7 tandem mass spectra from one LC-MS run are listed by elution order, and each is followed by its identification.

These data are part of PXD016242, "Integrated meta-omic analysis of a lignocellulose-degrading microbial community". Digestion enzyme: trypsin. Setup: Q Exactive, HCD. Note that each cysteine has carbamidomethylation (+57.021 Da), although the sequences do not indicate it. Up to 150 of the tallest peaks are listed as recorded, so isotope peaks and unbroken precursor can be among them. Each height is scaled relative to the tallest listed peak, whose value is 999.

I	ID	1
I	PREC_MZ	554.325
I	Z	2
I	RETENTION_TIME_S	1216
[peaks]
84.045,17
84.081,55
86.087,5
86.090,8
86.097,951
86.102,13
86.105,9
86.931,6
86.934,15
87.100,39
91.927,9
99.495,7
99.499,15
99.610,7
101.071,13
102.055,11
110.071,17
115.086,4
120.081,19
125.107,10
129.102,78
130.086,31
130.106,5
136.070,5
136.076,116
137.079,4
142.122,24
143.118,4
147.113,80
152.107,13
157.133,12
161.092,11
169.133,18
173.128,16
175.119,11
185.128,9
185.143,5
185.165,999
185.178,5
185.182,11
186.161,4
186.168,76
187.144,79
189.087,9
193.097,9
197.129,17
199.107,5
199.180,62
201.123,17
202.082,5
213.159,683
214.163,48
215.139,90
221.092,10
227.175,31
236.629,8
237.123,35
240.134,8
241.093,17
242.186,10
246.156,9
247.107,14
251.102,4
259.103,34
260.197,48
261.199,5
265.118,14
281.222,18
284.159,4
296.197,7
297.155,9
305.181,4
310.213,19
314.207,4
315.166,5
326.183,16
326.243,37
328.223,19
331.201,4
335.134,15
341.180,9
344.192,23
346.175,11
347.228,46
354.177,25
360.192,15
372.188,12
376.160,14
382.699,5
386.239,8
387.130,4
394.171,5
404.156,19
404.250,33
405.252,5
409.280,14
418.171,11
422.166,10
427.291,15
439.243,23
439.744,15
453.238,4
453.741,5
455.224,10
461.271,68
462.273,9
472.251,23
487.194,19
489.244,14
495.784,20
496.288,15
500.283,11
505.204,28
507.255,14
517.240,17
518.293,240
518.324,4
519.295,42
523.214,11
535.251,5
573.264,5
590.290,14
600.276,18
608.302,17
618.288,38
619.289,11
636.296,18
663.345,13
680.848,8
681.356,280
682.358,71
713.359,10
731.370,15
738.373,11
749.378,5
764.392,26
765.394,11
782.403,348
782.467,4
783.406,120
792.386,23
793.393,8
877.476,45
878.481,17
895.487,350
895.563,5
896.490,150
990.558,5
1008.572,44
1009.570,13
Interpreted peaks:
84.08 → K-NH3 immonium
86.10 → L/I immonium
129.10 → y1-H2O
130.09 → y1-NH3
130.11 → y1-H2O isotope
136.08 → Y immonium
137.08 → Y immonium isotope
147.11 → y1
173.13 → int SI-CO
185.17 → a2
187.14 → int LT-CO
193.10 → int YG-CO
197.13 → int LT-H2O
199.18 → int LL-CO
201.12 → int SI
202.08 → int GGS
213.16 → b2
214.16 → b2 isotope
215.14 → int LT
221.09 → int YG
227.18 → int LL
237.12 → int TY-CO
242.19 → y2-H2O
247.11 → int TY-H2O
259.10 → int GGGS
260.20 → y2
261.20 → y2 isotope
265.12 → int TY
310.21 → int LLT-H2O
315.17 → int GGSI
326.24 → b3
328.22 → int LLT
335.13 → int YGGG
341.18 → y7^2+
347.23 → y3
382.70 → y8-H2O^2+
386.24 → y4-H2O
404.25 → y4
405.25 → y4 isotope
409.28 → b4-H2O
427.29 → b4
439.24 → y9-H2O^2+
439.74 → y9-H2O^2+ isotope
461.27 → y5
462.27 → y5 isotope
495.78 → y10-H2O^2+
496.29 → y10-H2O^2+ isotope
500.28 → y6-H2O
518.29 → y6
519.30 → y6 isotope
663.35 → y7-H2O
681.36 → y7
682.36 → y7 isotope
764.39 → y8-H2O
765.39 → y8-H2O isotope
782.40 → y8
783.41 → y8 isotope
877.48 → y9-H2O
878.48 → y9-H2O isotope
895.49 → y9
896.49 → y9 isotope
990.56 → y10-H2O
1008.57 → y10
1009.57 → y10 isotope
Interpretation: VLLTYGGGSIK, confident, 99%

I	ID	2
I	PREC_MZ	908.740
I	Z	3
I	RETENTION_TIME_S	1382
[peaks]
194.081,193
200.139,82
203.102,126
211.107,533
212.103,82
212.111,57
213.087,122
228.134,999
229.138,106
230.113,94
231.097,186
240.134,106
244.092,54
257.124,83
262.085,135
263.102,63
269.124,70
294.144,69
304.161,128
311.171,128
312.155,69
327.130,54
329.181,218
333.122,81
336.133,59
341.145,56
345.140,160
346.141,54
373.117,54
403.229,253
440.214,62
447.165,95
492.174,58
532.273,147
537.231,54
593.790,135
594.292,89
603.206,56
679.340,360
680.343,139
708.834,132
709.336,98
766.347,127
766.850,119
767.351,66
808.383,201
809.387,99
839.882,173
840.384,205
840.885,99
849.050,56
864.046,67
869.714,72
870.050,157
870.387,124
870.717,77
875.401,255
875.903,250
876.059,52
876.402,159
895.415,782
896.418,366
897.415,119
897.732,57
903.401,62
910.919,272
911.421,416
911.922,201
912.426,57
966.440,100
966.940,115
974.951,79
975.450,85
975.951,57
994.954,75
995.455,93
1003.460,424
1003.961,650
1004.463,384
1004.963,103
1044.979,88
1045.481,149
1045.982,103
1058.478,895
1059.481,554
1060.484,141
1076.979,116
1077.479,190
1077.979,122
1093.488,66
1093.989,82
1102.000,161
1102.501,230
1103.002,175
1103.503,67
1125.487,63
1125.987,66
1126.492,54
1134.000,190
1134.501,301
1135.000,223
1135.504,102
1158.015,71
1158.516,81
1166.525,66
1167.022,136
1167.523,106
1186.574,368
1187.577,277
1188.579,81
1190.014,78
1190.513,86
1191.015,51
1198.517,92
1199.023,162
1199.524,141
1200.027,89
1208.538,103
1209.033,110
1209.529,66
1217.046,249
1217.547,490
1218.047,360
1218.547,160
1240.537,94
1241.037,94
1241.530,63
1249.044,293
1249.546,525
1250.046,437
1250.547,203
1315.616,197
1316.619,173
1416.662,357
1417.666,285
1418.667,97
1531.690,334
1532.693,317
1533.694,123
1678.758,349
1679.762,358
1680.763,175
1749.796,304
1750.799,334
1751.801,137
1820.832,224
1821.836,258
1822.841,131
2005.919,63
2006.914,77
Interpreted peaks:
200.14 → a2
203.10 → int TE-CO
211.11 → b2-NH3
212.10 → int QT-H2O
212.11 → b2-NH3 isotope
213.09 → int TE-H2O
228.13 → b2
229.14 → b2 isotope
230.11 → int QT
231.10 → int TE
244.09 → int EN
257.12 → int GQA
262.09 → int NM(+15.99)
263.10 → int FD
304.16 → y2
311.17 → b3-H2O
312.16 → b3-NH3
327.13 → int TEN-H2O
329.18 → b3
333.12 → int M(+15.99)GQ
345.14 → int TEN
346.14 → int TEN isotope
403.23 → y3
440.21 → b4-H2O
447.17 → int NM(+15.99)GQ
492.17 → int TENM(+15.99)
532.27 → y4
593.79 → y9^2+
594.29 → y9^2+ isotope
679.34 → y5
680.34 → y5 isotope
708.83 → y11^2+
709.34 → y11^2+ isotope
766.35 → y12^2+
766.85 → y12^2+ isotope
767.35 → y12^2+ 2nd isotope
808.38 → y6
809.39 → y6 isotope
839.88 → y13^2+
840.38 → b8-CH4SO
875.40 → y14^2+
875.90 → y14^2+ isotope
876.40 → y14^2+ 2nd isotope
895.42 → y7
896.42 → y7 isotope
897.42 → y7 2nd isotope
910.92 → y15^2+
911.42 → b9-CH4SO
912.43 → b9-CH4SO isotope
966.44 → y16-NH3^2+
966.94 → y16-NH3^2+ isotope
974.95 → y16^2+
975.45 → y16^2+ isotope
975.95 → y16^2+ 2nd isotope
994.95 → y17-NH3^2+
995.46 → y17-NH3^2+ isotope
1003.46 → y17^2+
1003.96 → y17^2+ isotope
1004.46 → y17^2+ 2nd isotope
1004.96 → y17^2+ 3rd isotope
1044.98 → y18-CH4SO^2+
1045.48 → y18-CH4SO^2+ isotope
1045.98 → y18-CH4SO^2+ 2nd isotope
1058.48 → y8
1059.48 → y8 isotope
1060.48 → y8 2nd isotope
1076.98 → y18^2+
1077.48 → y18^2+ isotope
1077.98 → y18^2+ 2nd isotope
1102.00 → y19-CH4SO^2+
1102.50 → y19-CH4SO^2+ isotope
1103.00 → y19-CH4SO^2+ 2nd isotope
1103.50 → y19-CH4SO^2+ 3rd isotope
1125.49 → y19-NH3^2+
1125.99 → y19-NH3^2+ isotope
1126.49 → y19-NH3^2+ 2nd isotope
1134.00 → y19^2+
1134.50 → y19^2+ isotope
1135.00 → y19^2+ 2nd isotope
1135.50 → y19^2+ 3rd isotope
1166.53 → y20-CH4SO^2+
1167.02 → y20-CH4SO^2+ isotope
1167.52 → y20-CH4SO^2+ 2nd isotope
1186.57 → y9
1187.58 → y9 isotope
1188.58 → y9 2nd isotope
1190.01 → y20-NH3^2+
1190.51 → y20-NH3^2+ isotope
1191.02 → y20-NH3^2+ 2nd isotope
1198.52 → y20^2+
1199.02 → y20^2+ isotope
1199.52 → y20^2+ 2nd isotope
1200.03 → y20^2+ 3rd isotope
1217.05 → y21-CH4SO^2+
1217.55 → y21-CH4SO^2+ isotope
1218.05 → y21-CH4SO^2+ 2nd isotope
1218.55 → y21-CH4SO^2+ 3rd isotope
1240.54 → y21-NH3^2+
1241.04 → y21-NH3^2+ isotope
1241.53 → y21-NH3^2+ 2nd isotope
1249.04 → y21^2+
1249.55 → y21^2+ isotope
1250.05 → y21^2+ 2nd isotope
1250.55 → y21^2+ 3rd isotope
1315.62 → y10
1316.62 → y10 isotope
1416.66 → y11
1417.67 → y11 isotope
1418.67 → y11 2nd isotope
1531.69 → y12
1532.69 → y12 isotope
1533.69 → y12 2nd isotope
1678.76 → y13
1679.76 → y13 isotope
1680.76 → y13 2nd isotope
1749.80 → y14
1750.80 → y14 isotope
1751.80 → y14 2nd isotope
1820.83 → y15
1821.84 → y15 isotope
1822.84 → y15 2nd isotope
2005.92 → y17
2006.91 → y17 isotope
Interpretation: VQTENM(+15.99)GQAAFDTEKYSEFEVER, confident, 99%

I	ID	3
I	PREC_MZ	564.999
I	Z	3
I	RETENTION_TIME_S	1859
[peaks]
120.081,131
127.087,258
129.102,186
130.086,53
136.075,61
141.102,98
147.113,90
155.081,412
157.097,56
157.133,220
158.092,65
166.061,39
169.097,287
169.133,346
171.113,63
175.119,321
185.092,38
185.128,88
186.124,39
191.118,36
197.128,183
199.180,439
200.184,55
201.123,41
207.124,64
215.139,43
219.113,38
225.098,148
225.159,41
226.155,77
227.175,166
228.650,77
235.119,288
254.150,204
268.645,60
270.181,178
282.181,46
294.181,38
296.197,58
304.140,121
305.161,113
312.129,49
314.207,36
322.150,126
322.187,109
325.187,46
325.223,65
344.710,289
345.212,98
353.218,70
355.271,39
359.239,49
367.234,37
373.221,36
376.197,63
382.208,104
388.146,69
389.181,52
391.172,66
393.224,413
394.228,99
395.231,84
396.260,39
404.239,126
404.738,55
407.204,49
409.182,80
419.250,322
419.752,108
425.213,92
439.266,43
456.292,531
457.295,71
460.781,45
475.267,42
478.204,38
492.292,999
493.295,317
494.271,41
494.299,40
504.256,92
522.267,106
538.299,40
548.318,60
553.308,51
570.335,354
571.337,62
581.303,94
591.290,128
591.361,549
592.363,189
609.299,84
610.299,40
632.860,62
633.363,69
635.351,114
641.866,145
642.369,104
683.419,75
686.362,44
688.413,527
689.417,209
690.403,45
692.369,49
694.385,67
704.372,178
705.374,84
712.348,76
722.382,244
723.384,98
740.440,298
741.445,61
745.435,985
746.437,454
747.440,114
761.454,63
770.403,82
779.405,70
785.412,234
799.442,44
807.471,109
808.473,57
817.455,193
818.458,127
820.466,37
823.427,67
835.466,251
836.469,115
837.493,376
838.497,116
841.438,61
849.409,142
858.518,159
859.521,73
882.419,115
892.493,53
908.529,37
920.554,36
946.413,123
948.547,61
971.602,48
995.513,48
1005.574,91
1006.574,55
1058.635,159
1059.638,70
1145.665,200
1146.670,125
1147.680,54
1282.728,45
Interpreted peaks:
120.08 → F immonium
127.09 → int GP-CO
155.08 → int GP
157.10 → int SP-CO
158.09 → y1-NH3
169.13 → int PV-CO
171.11 → int IG
175.12 → y1
185.09 → int SP
191.12 → int AF-CO
197.13 → int PV
199.18 → a2
200.18 → a2 isotope
201.12 → int LS
207.12 → int PH-CO
219.11 → int AF
225.10 → int HS
227.18 → b2
235.12 → int PH
254.15 → int GPV
270.18 → int VVA
296.20 → b3-H2O
304.14 → int SPH-H2O
305.16 → y2-NH3
312.13 → int HSS
314.21 → b3
322.15 → int SPH
322.19 → y2
344.71 → y6^2+
345.21 → y6^2+ isotope
353.22 → int GPVV
367.23 → int IGPV
373.22 → y7^2+
376.20 → y3-NH3
393.22 → y3
394.23 → y3 isotope
409.18 → int SPHS
425.21 → int HSSL
475.27 → y4-NH3
492.29 → y4
493.30 → y4 isotope
494.30 → y4 2nd isotope
522.27 → int PHSSL
548.32 → b5
591.36 → y5
592.36 → y5 isotope
632.86 → y12-H2O^2+
633.36 → y12-H2O^2+ isotope
635.35 → b6
641.87 → y12^2+
642.37 → y12^2+ isotope
688.41 → y6
689.42 → y6 isotope
694.39 → a7
704.37 → b7-H2O
705.37 → b7-H2O isotope
722.38 → b7
723.38 → b7 isotope
745.44 → y7
746.44 → y7 isotope
747.44 → y7 2nd isotope
807.47 → a8
808.47 → a8 isotope
817.46 → b8-H2O
818.46 → b8-H2O isotope
835.47 → b8
836.47 → b8 isotope
858.52 → y8
859.52 → y8 isotope
920.55 → a9
948.55 → b9
971.60 → y9
1005.57 → b10
1006.57 → b10 isotope
1058.64 → y10
1059.64 → y10 isotope
1145.67 → y11
1146.67 → y11 isotope
1147.68 → y11 2nd isotope
1282.73 → y12
Interpretation: ILSPHSSLIGPVVAFR, confident, 99%

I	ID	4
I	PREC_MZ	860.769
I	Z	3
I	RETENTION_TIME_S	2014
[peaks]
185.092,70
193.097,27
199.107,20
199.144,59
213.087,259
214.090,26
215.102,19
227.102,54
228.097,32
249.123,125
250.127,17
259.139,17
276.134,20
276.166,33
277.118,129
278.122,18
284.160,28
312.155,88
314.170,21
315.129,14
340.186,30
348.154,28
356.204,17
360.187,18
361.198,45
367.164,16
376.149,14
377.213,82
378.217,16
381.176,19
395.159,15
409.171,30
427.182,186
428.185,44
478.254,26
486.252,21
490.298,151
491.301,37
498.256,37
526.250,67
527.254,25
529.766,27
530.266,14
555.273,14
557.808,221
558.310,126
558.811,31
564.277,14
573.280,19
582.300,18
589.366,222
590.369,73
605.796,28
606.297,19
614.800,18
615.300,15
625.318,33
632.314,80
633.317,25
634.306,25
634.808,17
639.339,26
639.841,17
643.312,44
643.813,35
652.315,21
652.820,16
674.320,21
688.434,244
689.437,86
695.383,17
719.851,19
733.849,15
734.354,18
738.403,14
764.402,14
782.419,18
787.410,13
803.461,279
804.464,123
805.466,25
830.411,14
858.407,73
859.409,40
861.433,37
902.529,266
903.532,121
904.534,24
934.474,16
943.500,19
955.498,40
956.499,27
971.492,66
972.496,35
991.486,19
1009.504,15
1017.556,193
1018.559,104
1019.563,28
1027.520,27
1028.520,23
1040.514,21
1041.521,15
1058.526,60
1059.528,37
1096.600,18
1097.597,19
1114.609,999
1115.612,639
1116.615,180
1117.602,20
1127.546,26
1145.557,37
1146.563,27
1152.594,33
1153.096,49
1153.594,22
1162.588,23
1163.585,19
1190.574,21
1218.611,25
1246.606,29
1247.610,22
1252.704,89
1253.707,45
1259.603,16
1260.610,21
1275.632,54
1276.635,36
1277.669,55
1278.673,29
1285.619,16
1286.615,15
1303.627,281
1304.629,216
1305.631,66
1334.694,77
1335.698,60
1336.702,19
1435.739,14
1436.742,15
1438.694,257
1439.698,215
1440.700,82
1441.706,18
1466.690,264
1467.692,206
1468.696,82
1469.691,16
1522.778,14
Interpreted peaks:
185.09 → int PD-CO
199.11 → int PE-CO
199.14 → int VV
213.09 → int PD
214.09 → int PD isotope
215.10 → int DV
227.10 → int PE
249.12 → a2
250.13 → a2 isotope
259.14 → y2-NH3
276.17 → y2
277.12 → b2
278.12 → b2 isotope
312.16 → int PDV
314.17 → int VDV
340.19 → int PEL
348.15 → b3
356.20 → int AQR
360.19 → y3-NH3
376.15 → int YPD
377.21 → y3
378.22 → y3 isotope
409.17 → int STGY
427.18 → int PDVD
428.19 → int PDVD isotope
486.25 → b8^2+
490.30 → y4
491.30 → y4 isotope
526.25 → int PDVDV
527.25 → int PDVDV isotope
529.77 → b9^2+
530.27 → b9^2+ isotope
557.81 → y10^2+
558.31 → y10^2+ isotope
558.81 → y10^2+ 2nd isotope
564.28 → b10-H2O^2+
573.28 → b10^2+
589.37 → y5
590.37 → y5 isotope
614.80 → b11-H2O^2+
615.30 → int PELSST
625.32 → int PDVDVV
632.31 → b5
633.32 → b5 isotope
639.34 → y11^2+
639.84 → y11^2+ isotope
643.31 → b12-H2O^2+
643.81 → b12-H2O^2+ isotope
652.32 → b12^2+
652.82 → b12^2+ isotope
688.43 → y6
689.44 → y6 isotope
733.85 → b13^2+
734.35 → b13^2+ isotope
803.46 → y7
804.46 → y7 isotope
805.47 → y7 2nd isotope
830.41 → a7
858.41 → b7
859.41 → b7 isotope
902.53 → y8
903.53 → y8 isotope
904.53 → y8 2nd isotope
943.50 → a8
971.49 → b8
972.50 → b8 isotope
1017.56 → y9
1018.56 → y9 isotope
1019.56 → y9 2nd isotope
1040.51 → b9-H2O
1041.52 → b9-H2O isotope
1058.53 → b9
1059.53 → b9 isotope
1096.60 → y10-H2O
1097.60 → y10-H2O isotope
1114.61 → y10
1115.61 → y10 isotope
1116.62 → y10 2nd isotope
1127.55 → b10-H2O
1145.56 → b10
1146.56 → b10 isotope
1152.59 → y21^2+
1153.10 → y21^2+ isotope
1153.59 → y21^2+ 2nd isotope
1218.61 → a11
1246.61 → b11
1247.61 → b11 isotope
1275.63 → a12
1276.64 → a12 isotope
1277.67 → y11
1278.67 → y11 isotope
1285.62 → b12-H2O
1286.62 → b12-H2O isotope
1303.63 → b12
1304.63 → b12 isotope
1305.63 → b12 2nd isotope
1334.69 → y12
1335.70 → y12 isotope
1336.70 → y12 2nd isotope
1435.74 → y13
1436.74 → y13 isotope
1438.69 → a13
1439.70 → a13 isotope
1440.70 → a13 2nd isotope
1441.71 → a13 3rd isotope
1466.69 → b13
1467.69 → b13 isotope
1468.70 → b13 2nd isotope
1469.69 → b13 3rd isotope
1522.78 → y14
Interpretation: FEAQRPELSSTGYPDVDVVLTTR, confident, 99%

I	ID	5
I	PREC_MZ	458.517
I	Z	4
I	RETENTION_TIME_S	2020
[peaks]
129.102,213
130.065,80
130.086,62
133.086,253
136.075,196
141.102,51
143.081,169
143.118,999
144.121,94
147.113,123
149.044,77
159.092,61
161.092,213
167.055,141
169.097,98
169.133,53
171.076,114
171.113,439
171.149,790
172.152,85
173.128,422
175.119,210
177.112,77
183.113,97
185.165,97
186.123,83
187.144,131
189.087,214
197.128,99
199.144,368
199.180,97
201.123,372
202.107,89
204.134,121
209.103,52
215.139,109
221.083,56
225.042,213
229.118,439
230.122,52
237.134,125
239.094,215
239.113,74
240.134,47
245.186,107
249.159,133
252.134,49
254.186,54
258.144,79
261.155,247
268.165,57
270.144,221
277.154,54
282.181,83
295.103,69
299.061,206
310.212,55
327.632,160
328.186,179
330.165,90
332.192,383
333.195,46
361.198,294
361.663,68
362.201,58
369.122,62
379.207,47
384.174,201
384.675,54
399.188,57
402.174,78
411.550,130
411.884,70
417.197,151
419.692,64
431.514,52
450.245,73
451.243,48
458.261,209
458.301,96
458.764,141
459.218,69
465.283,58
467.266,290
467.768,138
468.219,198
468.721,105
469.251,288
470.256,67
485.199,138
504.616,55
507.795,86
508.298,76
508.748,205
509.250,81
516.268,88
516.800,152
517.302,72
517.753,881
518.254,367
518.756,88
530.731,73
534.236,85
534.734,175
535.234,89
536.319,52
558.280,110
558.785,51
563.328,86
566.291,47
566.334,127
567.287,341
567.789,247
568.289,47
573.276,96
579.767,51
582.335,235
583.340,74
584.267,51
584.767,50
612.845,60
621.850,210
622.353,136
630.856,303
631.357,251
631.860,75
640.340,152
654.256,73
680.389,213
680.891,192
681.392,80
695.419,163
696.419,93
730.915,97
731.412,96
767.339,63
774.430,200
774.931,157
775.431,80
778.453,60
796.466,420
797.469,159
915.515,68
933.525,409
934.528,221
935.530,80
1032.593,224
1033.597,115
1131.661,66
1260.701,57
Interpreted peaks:
129.10 → y1-H2O
130.09 → y1-NH3
143.12 → a2
144.12 → a2 isotope
147.11 → y1
171.11 → b2
186.12 → y2-H2O
204.13 → y2
240.13 → int GIS-H2O
258.14 → int GIS
261.16 → y3
328.19 → int VEV
330.17 → int TVE
332.19 → y4
333.20 → y4 isotope
379.21 → int LHAG
417.20 → int STVE
465.28 → int HTIL
467.27 → y9^2+
467.77 → y9^2+ isotope
469.25 → y5
470.26 → y5 isotope
507.80 → y10-H2O^2+
508.30 → y10-H2O^2+ isotope
516.80 → y10^2+
517.30 → y10^2+ isotope
566.33 → y11^2+
582.34 → y6
583.34 → y6 isotope
621.85 → y12-H2O^2+
622.35 → y12-H2O^2+ isotope
630.86 → y12^2+
631.36 → y12^2+ isotope
631.86 → y12^2+ 2nd isotope
680.39 → y13^2+
680.89 → y13^2+ isotope
681.39 → y13^2+ 2nd isotope
695.42 → y7
696.42 → y7 isotope
730.92 → y14^2+
731.41 → y14^2+ isotope
774.43 → y15^2+
774.93 → y15^2+ isotope
775.43 → y15^2+ 2nd isotope
778.45 → y8-H2O
796.47 → y8
797.47 → y8 isotope
915.52 → y9-H2O
933.53 → y9
934.53 → y9 isotope
935.53 → y9 2nd isotope
1032.59 → y10
1033.60 → y10 isotope
1131.66 → y11
1260.70 → y12
Interpretation: LGISTVEVVHTILHAGGK, confident, 99%

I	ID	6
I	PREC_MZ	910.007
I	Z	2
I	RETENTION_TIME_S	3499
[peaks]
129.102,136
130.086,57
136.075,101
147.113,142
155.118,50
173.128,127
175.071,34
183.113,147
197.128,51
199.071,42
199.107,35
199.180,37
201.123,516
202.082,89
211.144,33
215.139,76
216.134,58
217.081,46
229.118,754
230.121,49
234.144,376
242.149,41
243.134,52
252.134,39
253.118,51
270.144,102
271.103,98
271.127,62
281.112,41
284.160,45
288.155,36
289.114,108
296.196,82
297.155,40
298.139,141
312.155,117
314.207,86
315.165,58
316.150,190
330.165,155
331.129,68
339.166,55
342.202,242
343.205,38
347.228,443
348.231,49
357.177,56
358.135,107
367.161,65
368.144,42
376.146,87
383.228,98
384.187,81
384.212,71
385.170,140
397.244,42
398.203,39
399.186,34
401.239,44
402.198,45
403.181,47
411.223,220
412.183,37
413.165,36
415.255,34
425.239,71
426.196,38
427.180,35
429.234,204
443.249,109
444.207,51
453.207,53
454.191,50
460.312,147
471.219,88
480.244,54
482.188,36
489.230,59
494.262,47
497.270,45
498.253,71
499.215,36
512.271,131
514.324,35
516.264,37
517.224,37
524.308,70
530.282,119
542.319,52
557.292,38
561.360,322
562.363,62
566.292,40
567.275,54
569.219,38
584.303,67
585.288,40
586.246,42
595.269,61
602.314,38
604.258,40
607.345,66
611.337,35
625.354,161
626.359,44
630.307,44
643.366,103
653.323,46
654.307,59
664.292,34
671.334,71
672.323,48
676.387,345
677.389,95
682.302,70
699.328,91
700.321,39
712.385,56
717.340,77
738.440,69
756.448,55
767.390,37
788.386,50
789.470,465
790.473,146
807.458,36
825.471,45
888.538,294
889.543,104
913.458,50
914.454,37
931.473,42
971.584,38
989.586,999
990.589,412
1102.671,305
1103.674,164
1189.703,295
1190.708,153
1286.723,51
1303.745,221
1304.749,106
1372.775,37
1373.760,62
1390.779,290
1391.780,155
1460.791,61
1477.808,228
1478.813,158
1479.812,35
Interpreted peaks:
129.10 → y1-H2O
130.09 → y1-NH3
147.11 → y1
175.07 → int SS
197.13 → int IT-H2O
199.07 → int DT-H2O
201.12 → a2
202.08 → int SN
215.14 → int IT
216.13 → y2-H2O
217.08 → int DT
229.12 → b2
230.12 → b2 isotope
234.14 → y2
270.14 → int LSS-H2O
271.10 → int SSN-H2O
288.16 → int LSS
289.11 → int SSN
297.16 → int NSI-H2O
298.14 → int DLS-H2O
312.16 → int IDT-H2O
314.21 → a3
315.17 → int NSI
316.15 → int DLS
330.17 → int IDT
342.20 → b3
343.21 → b3 isotope
347.23 → y3
348.23 → y3 isotope
376.15 → int SSNS
401.24 → a4
402.20 → int LSSN
403.18 → int DLSS
411.22 → b4-H2O
415.26 → int TILS
429.23 → b4
443.25 → int IDTI
460.31 → y4
498.25 → b5-H2O
516.26 → b5
561.36 → y5
562.36 → y5 isotope
602.31 → a6
630.31 → b6
643.37 → y12-H2O^2+
676.39 → y6
677.39 → y6 isotope
699.33 → b7-H2O
717.34 → b7
789.47 → y7
790.47 → y7 isotope
888.54 → y8
889.54 → y8 isotope
913.46 → b9-H2O
914.45 → b9-H2O isotope
931.47 → b9
971.58 → y9-H2O
989.59 → y9
990.59 → y9 isotope
1102.67 → y10
1103.67 → y10 isotope
1189.70 → y11
1190.71 → y11 isotope
1286.72 → y12-NH3
1303.75 → y12
1304.75 → y12 isotope
1372.78 → y13-H2O
1373.76 → y13-NH3
1390.78 → y13
1391.78 → y13 isotope
1460.79 → y14-NH3
1477.81 → y14
1478.81 → y14 isotope
1479.81 → y14 2nd isotope
Interpretation: LDLSSNSITVIDTILSK, confident, 99%

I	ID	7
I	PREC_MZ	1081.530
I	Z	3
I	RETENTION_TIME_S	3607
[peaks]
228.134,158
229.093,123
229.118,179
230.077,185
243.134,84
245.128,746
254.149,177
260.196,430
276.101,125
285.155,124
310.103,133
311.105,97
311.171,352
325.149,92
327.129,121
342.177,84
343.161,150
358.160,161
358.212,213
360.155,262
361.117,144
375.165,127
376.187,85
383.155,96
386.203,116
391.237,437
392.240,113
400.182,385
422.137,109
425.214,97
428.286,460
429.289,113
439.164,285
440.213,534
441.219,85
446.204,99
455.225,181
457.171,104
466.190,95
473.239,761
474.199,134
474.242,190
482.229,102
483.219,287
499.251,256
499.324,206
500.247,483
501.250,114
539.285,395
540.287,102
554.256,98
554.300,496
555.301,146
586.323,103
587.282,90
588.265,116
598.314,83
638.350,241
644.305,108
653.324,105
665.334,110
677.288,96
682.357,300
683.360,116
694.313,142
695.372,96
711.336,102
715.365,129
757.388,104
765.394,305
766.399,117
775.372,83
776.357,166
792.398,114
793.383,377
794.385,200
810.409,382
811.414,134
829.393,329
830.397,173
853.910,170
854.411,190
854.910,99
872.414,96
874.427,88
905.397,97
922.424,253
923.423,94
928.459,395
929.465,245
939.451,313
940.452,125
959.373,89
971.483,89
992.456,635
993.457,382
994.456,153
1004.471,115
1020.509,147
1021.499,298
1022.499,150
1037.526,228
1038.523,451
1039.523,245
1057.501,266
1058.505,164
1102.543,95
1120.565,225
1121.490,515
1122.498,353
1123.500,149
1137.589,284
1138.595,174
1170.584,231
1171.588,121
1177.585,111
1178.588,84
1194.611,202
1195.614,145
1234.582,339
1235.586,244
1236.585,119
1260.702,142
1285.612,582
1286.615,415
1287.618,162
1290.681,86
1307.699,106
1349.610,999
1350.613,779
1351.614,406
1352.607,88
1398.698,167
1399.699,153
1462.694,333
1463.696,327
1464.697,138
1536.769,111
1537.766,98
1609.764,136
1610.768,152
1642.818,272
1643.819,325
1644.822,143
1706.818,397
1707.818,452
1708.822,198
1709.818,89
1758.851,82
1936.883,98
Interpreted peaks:
228.13 → int LN
229.09 → int NN
229.12 → int VE
230.08 → int ND
243.13 → int LE
245.13 → int PF
254.15 → b3-H2O
260.20 → y2
276.10 → int M(+15.99)Q
285.16 → int GIN
311.11 → int YM(+15.99)
311.17 → int PNV
325.15 → int NVE-H2O
327.13 → int NDP
342.18 → int LNN
343.16 → int NVE
358.16 → int DLE
358.21 → int PFI
360.16 → int DPF
376.19 → int FID
386.20 → b4
391.24 → y3
392.24 → y3 isotope
400.18 → int GIND
425.21 → int NPNV
439.16 → int YM(+15.99)Q
440.21 → int PNVE
441.22 → int PNVE isotope
473.24 → int DPFI
474.20 → int NDPF
474.24 → int DPFI isotope
483.22 → b5-NH3
500.25 → b5
501.25 → b5 isotope
539.29 → int PNVEV
540.29 → int PNVEV isotope
554.30 → y4
555.30 → y4 isotope
586.32 → int PFIDL
638.35 → int PNVEVV
665.33 → y5-NH3
682.36 → y5
683.36 → y5 isotope
694.31 → b7-NH3
711.34 → b7
715.37 → int PFIDLE
765.39 → y6-CH4SO
766.40 → y6-CH4SO isotope
792.40 → b8-H2O
793.38 → b8-NH3
794.39 → b8-NH3 isotope
810.41 → b8
811.41 → b8 isotope
829.39 → y6
830.40 → y6 isotope
853.91 → y13^2+
854.41 → y13^2+ isotope
854.91 → y13^2+ 2nd isotope
922.42 → b9-NH3
923.42 → b9-NH3 isotope
928.46 → y7-CH4SO
929.47 → y7-CH4SO isotope
939.45 → b9
940.45 → b9 isotope
992.46 → y7
993.46 → y7 isotope
994.46 → y7 2nd isotope
1020.51 → b10-H2O
1021.50 → b10-NH3
1022.50 → b10-NH3 isotope
1038.52 → b10
1039.52 → b10 isotope
1057.50 → y8-CH4SO
1058.51 → y8-CH4SO isotope
1120.57 → b11-NH3
1121.49 → y8
1122.50 → y8 isotope
1123.50 → y8 2nd isotope
1137.59 → b11
1138.60 → b11 isotope
1170.58 → y9-CH4SO
1171.59 → y9-CH4SO isotope
1177.59 → b12-NH3
1178.59 → b12-NH3 isotope
1194.61 → b12
1195.61 → b12 isotope
1234.58 → y9
1235.59 → y9 isotope
1236.59 → y9 2nd isotope
1285.61 → y10-CH4SO
1286.62 → y10-CH4SO isotope
1287.62 → y10-CH4SO 2nd isotope
1307.70 → b13
1349.61 → y10
1350.61 → y10 isotope
1351.61 → y10 2nd isotope
1352.61 → y10 3rd isotope
1398.70 → y11-CH4SO
1399.70 → y11-CH4SO isotope
1462.69 → y11
1463.70 → y11 isotope
1464.70 → y11 2nd isotope
1536.77 → b15
1537.77 → b15 isotope
1609.76 → y12
1610.77 → y12 isotope
1642.82 → y13-CH4SO
1643.82 → y13-CH4SO isotope
1644.82 → y13-CH4SO 2nd isotope
1706.82 → y13
1707.82 → y13 isotope
1708.82 → y13 2nd isotope
1709.82 → y13 3rd isotope
Interpretation: ASLNNPNVEVVGINDPFIDLEYM(+15.99)QYMLK, confident, 99%